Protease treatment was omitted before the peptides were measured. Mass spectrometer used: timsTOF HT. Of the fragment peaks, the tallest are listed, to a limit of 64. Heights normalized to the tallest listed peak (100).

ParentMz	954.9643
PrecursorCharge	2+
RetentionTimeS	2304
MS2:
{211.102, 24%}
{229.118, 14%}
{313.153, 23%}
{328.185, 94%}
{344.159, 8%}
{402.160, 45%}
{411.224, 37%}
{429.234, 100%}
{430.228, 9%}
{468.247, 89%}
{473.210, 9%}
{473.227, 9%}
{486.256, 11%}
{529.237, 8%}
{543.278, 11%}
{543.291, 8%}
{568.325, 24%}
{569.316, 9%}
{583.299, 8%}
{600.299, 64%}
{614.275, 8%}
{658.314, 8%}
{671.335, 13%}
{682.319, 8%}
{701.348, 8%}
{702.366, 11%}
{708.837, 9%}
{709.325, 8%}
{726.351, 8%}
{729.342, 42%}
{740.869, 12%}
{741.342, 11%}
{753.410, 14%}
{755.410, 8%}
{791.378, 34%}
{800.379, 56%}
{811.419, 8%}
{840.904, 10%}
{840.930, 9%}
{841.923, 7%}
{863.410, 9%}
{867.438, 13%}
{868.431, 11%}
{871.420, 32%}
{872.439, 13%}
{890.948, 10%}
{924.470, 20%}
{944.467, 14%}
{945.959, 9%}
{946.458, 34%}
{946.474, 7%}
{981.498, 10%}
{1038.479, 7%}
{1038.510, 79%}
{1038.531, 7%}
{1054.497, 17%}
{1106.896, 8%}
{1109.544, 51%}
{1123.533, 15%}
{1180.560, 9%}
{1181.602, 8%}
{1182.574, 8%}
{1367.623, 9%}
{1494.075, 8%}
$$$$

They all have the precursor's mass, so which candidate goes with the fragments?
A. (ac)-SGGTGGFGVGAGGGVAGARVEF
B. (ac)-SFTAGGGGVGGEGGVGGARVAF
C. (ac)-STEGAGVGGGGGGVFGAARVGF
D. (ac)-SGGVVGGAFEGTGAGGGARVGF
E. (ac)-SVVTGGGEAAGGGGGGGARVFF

Which one? E, (ac)-SVVTGGGEAAGGGGGGGARVFF.

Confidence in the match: near certain, 99%
What each peak is:
313.153  y2
568.325  y4
753.410  y7
867.438  y9
924.470  y10
981.498  y11
1038.510  y12
1109.544  y13
791.378  y19(2+)
840.904  y20(2+)
229.118  b2
328.185  b3
429.234  b4
486.256  b5
543.278  b6
600.299  b7
729.342  b8
800.379  b9
871.420  b10
872.439  b21(2+)
411.224  b4-H2O
468.247  b5-H2O
863.410  b21-H2O(2+)
701.348  a8
945.959  precursor-H2O(2+)
946.458  precursor-NH3(2+)